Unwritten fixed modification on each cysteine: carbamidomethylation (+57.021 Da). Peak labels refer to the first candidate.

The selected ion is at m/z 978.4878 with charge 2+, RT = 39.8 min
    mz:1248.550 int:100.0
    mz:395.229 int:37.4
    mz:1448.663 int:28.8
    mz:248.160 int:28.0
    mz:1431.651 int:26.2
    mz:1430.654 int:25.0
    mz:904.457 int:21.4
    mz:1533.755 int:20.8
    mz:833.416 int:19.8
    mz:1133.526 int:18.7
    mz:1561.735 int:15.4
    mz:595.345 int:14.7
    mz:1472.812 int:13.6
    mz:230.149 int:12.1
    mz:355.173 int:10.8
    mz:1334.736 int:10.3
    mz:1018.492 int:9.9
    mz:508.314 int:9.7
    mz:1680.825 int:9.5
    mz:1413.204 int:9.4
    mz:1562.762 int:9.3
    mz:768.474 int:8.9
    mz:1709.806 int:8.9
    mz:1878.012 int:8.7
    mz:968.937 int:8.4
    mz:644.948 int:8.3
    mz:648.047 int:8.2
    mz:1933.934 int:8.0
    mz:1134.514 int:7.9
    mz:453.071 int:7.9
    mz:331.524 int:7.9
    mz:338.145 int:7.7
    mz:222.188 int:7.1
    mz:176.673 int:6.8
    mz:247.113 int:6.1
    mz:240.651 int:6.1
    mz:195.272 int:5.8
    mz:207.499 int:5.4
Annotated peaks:
ion	m/z
y2 +TK	248.16
y3 +F	395.23
y4 +I	508.31
y5 +S	595.35
b3 +[Delta:H(2)C(2)]-RGD	355.17
b7	833.42
b8 +A	904.46
b9 +N	1018.49
b10 +D	1133.53
b11 +D	1248.55
b13 +IS	1448.66
b14 +I	1561.74
y2-H2O	230.15
b3-NH3	338.15
b13-H2O	1430.65
b13-NH3	1431.65
a14	1533.76
Peptide call: [Delta:H(2)C(2)]-RGDLTTYANDDISIFTK (70%)
Neutral mass: 1954.961 Da

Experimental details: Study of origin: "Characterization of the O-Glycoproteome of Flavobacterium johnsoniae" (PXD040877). The sample material stems from Flavobacterium johnsoniae UW101. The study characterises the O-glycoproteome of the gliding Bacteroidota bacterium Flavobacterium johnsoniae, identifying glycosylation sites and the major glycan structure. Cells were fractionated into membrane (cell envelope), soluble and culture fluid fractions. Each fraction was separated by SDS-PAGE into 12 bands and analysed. The proteins were cleaved with trypsin. Data were collected on Orbitrap Fusion Lumos.